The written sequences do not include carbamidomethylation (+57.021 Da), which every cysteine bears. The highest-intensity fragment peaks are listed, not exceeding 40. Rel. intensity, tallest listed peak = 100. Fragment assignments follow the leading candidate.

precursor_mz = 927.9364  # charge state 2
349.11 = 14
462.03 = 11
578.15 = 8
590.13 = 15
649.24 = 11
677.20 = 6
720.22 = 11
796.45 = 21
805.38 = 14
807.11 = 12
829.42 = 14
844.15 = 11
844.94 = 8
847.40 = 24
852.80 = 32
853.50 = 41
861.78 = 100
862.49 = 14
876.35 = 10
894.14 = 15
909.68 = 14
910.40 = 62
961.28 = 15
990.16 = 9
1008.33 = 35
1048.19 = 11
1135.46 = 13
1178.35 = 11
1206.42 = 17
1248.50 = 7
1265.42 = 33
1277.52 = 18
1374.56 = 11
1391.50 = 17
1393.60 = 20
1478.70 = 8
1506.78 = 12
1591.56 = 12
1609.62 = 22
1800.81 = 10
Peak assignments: y5 at 578.15 | y6 +A at 649.24 | y7 +A at 720.22 | y8 +S at 807.11 | y9 +S at 894.14 | y10 +N at 1008.33 | y12 +GL at 1178.35 | y13 +S at 1265.42 | y14 +Q at 1393.60 | y15 +L at 1506.78 | b3 +NYA at 349.11 | b4 +L at 462.03 | b5 +Q at 590.13 | b6 +S at 677.20 | b8 +GL at 847.40 | b9 +N at 961.28 | b10 +S at 1048.19 | b11 +S at 1135.46 | b12 +A at 1206.42 | b13 +A at 1277.52 | b14 +N at 1391.50 | b15 +S at 1478.70 | b16 +M at 1609.62 | y9-H2O at 876.35 | y13-NH3 at 1248.50 | b8-H2O at 829.42 | b14-NH3 at 1374.56 | b16-H2O at 1591.56
Peptide call: NYALQSGLNSSAANSMLN
Probability: 0.99
PTMs: none | Chemical formula: C76H123N23O29S | Calculated mass: 1853.8578 Da | Matched intensity: 55% | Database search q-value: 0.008 | Protein match: Major ampullate spidroin 3B variant 3 (MaSp3B3, A0A8X6WIM3) | Organism: Trichonephila clavipes | Specificity: one end was not made by the enzyme | Stretches of unproven order: N1-A3, G7-L8, L17-N18

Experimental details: The sample derives from Trichonephila clavipes. Digested with trypsin. The spectra were recorded on LTQ Orbitrap. Fragment masses are of low resolution, good to about 0.5 m/z.